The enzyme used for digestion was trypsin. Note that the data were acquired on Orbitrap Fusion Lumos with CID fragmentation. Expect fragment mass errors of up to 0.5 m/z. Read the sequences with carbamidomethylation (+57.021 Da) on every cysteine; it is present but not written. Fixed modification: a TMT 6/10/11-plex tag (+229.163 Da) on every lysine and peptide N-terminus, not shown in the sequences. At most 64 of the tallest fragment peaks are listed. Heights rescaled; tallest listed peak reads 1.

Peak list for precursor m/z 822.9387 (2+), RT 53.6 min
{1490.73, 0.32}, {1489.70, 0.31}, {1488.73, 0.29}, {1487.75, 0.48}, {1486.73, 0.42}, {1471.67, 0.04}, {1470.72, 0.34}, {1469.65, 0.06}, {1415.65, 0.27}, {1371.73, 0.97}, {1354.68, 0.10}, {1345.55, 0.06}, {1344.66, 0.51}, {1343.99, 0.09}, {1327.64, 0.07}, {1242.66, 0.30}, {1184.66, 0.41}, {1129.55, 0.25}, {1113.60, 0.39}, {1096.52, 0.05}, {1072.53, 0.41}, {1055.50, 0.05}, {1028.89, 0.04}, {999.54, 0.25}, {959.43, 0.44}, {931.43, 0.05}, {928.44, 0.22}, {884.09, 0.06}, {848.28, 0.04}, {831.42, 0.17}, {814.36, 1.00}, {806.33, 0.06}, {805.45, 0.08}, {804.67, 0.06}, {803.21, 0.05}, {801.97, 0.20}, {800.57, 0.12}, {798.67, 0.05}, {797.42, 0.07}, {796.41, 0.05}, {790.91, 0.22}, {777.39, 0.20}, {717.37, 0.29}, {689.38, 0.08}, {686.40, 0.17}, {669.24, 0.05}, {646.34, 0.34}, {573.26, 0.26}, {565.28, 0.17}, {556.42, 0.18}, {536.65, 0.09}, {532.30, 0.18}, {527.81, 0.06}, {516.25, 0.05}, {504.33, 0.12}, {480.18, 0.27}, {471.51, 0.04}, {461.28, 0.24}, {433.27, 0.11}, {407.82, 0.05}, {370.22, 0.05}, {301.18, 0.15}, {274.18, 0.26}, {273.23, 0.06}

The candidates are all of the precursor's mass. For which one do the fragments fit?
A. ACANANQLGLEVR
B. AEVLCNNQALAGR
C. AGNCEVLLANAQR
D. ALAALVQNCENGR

Answer: A (ACANANQLGLEVR).

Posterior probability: 99%
Peak assignments: 273.23 a1 | 274.18 y2 | 301.18 b1 | 407.82 y7(2+) | 433.27 a2 | 461.28 b2 | 504.33 a3 | 516.25 y4 | 532.30 b3 | 573.26 y5 | 646.34 b4 | 686.40 y6 | 689.38 a5 | 717.37 b5 | 796.41 y7-H2O | 797.42 y7-NH3 | 831.42 b6 | 928.44 y8 | 931.43 a7 | 959.43 b7 | 999.54 y9 | 1055.50 b8-NH3 | 1072.53 b8 | 1096.52 y10-NH3 | 1113.60 y10 | 1129.55 b9 | 1184.66 y11 | 1242.66 b10 | 1327.64 y12-NH3 | 1344.66 y12 | 1345.55 y12 iso1 | 1354.68 b11-NH3 | 1371.73 b11 | 1470.72 b12 | 1471.67 b12 iso1